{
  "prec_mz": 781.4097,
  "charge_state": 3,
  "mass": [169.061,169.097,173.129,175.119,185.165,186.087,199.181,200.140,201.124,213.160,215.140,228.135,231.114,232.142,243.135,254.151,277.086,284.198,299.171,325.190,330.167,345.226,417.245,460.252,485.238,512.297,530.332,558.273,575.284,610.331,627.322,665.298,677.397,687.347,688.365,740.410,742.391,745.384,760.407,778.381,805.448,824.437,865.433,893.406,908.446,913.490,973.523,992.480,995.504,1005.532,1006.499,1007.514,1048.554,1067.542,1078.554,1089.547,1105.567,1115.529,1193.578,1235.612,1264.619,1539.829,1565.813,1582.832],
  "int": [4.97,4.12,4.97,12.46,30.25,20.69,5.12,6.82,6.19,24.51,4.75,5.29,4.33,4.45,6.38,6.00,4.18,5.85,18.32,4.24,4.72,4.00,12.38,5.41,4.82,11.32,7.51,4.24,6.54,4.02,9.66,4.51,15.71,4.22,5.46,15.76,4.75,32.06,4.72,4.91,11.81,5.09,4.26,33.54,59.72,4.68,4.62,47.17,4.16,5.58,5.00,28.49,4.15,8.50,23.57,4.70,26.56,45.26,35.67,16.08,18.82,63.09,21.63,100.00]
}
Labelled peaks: y1 at 175.12, y4 at 512.30, y5 at 627.32, y6 at 740.41, y13 at 1582.83, y14++ at 865.43, b2 at 213.16, b3 at 284.20, b13++ at 745.38, y13-NH3 at 1565.81, b7-H2O at 742.39, b18-NH3++ at 1007.51, a2 at 185.17, internal SLE at 330.17
Best candidate: VLASLEM[+15.9949]PPSYNK[+43.0058]LLDSLHR (0.30); or none of these (0.70)
Observed mass: 2341.207 Da

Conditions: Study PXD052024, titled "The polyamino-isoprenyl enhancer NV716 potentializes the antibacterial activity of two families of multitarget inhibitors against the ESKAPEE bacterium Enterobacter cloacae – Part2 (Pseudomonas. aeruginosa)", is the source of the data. The sample was taken from Pseudomonas aeruginosa BWHPSA046. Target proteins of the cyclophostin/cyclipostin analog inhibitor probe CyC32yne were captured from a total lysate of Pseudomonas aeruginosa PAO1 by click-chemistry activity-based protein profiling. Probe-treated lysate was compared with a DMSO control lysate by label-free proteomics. Sample conditions: strain: PAO1; material: total cell lysate; extract: streptavidin enrichment of desthiobiotin-clicked proteins. Proteins were cut into peptides with trypsin. The peptides were measured on Q Exactive Plus. The peak lists were processed by MaxQuant, which moves fragments of known charge to their 1+ m/z.